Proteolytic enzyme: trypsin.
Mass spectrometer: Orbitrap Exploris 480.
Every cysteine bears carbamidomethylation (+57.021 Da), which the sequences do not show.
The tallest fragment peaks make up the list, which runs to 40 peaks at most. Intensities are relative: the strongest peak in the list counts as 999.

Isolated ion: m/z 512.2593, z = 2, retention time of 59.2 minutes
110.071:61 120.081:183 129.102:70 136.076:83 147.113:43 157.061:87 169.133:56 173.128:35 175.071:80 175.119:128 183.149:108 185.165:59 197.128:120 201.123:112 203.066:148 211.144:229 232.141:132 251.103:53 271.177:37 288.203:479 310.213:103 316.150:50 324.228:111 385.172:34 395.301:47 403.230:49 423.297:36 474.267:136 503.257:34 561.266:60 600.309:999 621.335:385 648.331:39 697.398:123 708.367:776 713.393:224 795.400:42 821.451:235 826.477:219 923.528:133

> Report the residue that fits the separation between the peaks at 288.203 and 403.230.
The step is 115.027; aspartate (D) has residue mass 115.027 and matches it.

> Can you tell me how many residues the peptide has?
It contains 9 residues.

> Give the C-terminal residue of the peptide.
Arginine (R).

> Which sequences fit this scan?
SDLSFADLR
ID confidence: almost certain, 99%

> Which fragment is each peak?
120.08 (imm. F) | 173.13 (int. LS-CO) | 175.07 (a2) | 175.12 (y1) | 201.12 (int. LS) | 203.07 (b2) | 271.18 (y2-NH3) | 288.20 (y2) | 316.15 (b3) | 385.17 (b4-H2O) | 403.23 (y3) | 474.27 (y4) | 503.26 (parent-H2O²⁺) | 621.34 (y5) | 708.37 (y6) | 821.45 (y7)

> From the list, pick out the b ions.
b2 and b3.